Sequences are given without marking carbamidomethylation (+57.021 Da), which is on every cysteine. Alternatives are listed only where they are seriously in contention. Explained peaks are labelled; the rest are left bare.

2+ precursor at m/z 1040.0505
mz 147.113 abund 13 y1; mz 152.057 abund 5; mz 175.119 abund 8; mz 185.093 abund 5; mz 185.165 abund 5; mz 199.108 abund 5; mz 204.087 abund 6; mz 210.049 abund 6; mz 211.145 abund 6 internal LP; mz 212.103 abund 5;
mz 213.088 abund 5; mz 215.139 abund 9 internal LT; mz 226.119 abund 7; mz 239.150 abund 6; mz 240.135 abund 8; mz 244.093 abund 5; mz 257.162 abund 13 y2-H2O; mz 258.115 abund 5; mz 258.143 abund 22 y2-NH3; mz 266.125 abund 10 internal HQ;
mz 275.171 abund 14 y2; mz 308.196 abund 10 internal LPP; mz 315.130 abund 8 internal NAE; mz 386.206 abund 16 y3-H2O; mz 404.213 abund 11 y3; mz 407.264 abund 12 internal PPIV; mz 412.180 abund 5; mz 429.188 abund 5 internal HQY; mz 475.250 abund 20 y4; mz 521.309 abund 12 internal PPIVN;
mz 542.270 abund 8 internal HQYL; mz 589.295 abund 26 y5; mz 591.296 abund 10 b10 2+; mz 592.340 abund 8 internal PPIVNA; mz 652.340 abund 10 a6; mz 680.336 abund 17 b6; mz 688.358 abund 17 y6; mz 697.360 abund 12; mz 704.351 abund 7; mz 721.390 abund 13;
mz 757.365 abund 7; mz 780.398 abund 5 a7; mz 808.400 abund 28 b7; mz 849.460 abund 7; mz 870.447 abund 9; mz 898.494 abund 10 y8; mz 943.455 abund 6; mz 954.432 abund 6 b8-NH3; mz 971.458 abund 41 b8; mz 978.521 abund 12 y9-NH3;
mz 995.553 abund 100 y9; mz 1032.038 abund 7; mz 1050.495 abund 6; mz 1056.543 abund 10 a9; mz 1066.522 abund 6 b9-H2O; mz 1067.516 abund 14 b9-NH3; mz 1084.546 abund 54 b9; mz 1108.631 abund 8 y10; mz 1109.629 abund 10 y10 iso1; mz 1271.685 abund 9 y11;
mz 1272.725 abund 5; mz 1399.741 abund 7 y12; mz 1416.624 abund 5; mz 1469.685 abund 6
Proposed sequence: VDLTNHQYLPPIVNAEQK [99%]
Molecular formula: C93H147N25O29 | Calculated monoisotopic mass: 2078.0797 Da | Intensity explained: 77% | Bond coverage: 11 of 17 | Source protein: ZM domain-containing protein (hpo-34, K8FDY0) | Protein positions: 1045-1062 | Observed mass: 2078.086 Da | Order taken from the database: V1-H6, P11-I12

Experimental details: The study covers Caenorhabditis elegans and Homo sapiens. The proteins were cleaved with trypsin. The measurements used Q Exactive HF as the mass spectrometer and HCD for fragmentation.